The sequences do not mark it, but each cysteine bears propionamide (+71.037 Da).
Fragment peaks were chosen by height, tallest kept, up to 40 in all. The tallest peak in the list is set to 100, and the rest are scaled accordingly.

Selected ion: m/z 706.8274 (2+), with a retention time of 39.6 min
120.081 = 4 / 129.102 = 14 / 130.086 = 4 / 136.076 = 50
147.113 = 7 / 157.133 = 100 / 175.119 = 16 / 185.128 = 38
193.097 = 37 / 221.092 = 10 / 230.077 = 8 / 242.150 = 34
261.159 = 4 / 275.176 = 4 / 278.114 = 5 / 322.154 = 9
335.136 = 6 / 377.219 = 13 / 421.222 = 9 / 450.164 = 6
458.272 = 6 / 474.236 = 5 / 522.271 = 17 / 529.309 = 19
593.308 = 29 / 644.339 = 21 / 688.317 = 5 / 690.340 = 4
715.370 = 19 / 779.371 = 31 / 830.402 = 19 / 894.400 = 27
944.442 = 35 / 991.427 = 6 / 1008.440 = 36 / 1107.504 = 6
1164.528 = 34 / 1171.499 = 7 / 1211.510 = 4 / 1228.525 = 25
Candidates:
  AIGYNDADATVM[Oxidation]R (99%)
Molecular formula: C58H93N17O22S
Precursor mass error: +0.0 ppm
Intensity explained: 90%
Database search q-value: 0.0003
Stretches of unproven order: A1-I2, A7-D8
Identified fragments:
157.133	a2
136.076	imm(Y)
185.128	b2
193.097	int GY-CO
1008.440	y9
944.442	y9-CH4SO
242.150	b3
1164.528	y11-CH4SO
779.371	y7
593.308	y5
894.400	y8
1228.525	y11
644.339	y6-CH4SO
830.402	y8-CH4SO
529.309	y5-CH4SO
715.370	y7-CH4SO
522.271	y4
175.119	y1
221.092	int GY
421.222	y3
322.154	y2
230.077	int ND
1171.499	y10
458.272	y4-CH4SO
450.164	int GYND
1107.504	y10-CH4SO
335.136	int GYN
278.114	int YN

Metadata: Experimental condition: method: Q Exactive HF. The digestion used trypsin. Acquired with HCD fragmentation.